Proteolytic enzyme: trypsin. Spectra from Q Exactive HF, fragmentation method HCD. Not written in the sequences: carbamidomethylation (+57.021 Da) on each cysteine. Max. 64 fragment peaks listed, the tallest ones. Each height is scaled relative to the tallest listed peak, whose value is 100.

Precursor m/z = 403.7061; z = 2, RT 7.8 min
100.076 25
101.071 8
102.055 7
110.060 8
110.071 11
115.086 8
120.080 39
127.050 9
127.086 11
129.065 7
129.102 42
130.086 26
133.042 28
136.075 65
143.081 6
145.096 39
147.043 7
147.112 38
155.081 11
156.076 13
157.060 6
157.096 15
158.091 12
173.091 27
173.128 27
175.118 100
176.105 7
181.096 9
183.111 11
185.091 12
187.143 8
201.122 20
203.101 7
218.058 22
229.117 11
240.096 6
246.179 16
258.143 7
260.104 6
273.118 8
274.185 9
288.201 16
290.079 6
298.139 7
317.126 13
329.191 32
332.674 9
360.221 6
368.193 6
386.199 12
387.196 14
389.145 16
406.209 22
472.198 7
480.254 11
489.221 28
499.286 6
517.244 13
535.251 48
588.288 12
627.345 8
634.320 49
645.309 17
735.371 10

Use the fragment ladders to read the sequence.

With a charge of 2+, the precursor at m/z 403.7061 amounts to 805.398 Da as a neutral molecule.

With water plus a proton (19.018) as the starting point, the y ladder from the C-terminus reads:
y1 147.112: +128.094 = K
y2 246.179: +99.067 = V
y3 406.209: +160.030 = C(+57.02)
y4 535.251: +129.042 = E
y5 634.320: +99.069 = V
y6 735.371: +101.051 = T
From the last y ion up to MH+: 71.03 = A

The peptide in the match is ATVECVK, at 805.400 Da by calculation.

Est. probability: 99%
Peak assignments:
| m/z | ion |
|---|---|
| 102.055 | immonium E |
| 129.102 | y1-H2O |
| 130.086 | y1-NH3 |
| 133.042 | immonium C(cam) |
| 145.096 | a2 |
| 147.112 | y1 |
| 155.081 | b2-H2O |
| 173.091 | b2 |
| 246.179 | y2 |
| 389.145 | int(VEC) |
| 406.209 | y3 |
| 517.244 | y4-H2O |
| 535.251 | y4 |
| 634.320 | y5 |
| 735.371 | y6 |